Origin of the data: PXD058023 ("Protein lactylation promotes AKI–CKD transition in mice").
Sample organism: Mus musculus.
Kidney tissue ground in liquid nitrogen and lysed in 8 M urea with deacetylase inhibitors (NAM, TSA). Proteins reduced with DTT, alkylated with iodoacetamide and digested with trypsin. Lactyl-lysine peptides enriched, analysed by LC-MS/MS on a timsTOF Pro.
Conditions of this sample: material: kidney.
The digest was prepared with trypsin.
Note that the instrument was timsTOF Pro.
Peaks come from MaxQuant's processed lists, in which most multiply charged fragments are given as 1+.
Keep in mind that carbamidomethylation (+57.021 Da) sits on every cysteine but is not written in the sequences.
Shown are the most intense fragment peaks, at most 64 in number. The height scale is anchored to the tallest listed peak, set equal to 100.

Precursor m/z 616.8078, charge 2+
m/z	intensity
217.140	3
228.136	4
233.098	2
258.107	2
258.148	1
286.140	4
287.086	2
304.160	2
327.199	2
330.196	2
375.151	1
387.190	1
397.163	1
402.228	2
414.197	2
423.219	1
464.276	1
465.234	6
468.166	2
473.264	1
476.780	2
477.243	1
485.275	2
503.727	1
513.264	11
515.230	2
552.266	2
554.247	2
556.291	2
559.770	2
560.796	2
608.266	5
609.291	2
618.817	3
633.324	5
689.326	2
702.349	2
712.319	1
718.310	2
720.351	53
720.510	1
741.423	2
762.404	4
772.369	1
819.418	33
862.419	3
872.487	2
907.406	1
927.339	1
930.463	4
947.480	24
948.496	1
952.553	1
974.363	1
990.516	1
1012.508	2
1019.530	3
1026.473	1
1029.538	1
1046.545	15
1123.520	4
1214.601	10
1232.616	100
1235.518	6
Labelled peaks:
304.160 y2 +ER
633.324 y4 +DK[hydroxyisobutyryl]
720.351 y5 +S
819.418 y6 +V
947.480 y7 +Q
1046.545 y8 +V
286.140 b3 +GEV
414.197 b4 +Q
513.264 b5 +V
465.234 b8++ +SDK[hydroxyisobutyryl]
702.349 y5-H2O
930.463 y7-NH3
258.148 a3
1232.616 prec
228.136 int VQ
327.199 int VQV
Best candidate: GEVQVSDK[hydroxyisobutyryl]ER
P(correct): 0.90
Not ruled out: nothing close
PTMs: hydroxyisobutyrylation on K8; Mass error: -2.8 ppm; Matched intensity: 73%; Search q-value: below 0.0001; Organism: Mus musculus; Measured neutral mass: 1231.601 Da; Order not shown by the fragments: G1-E2, D7-K8, E9-R10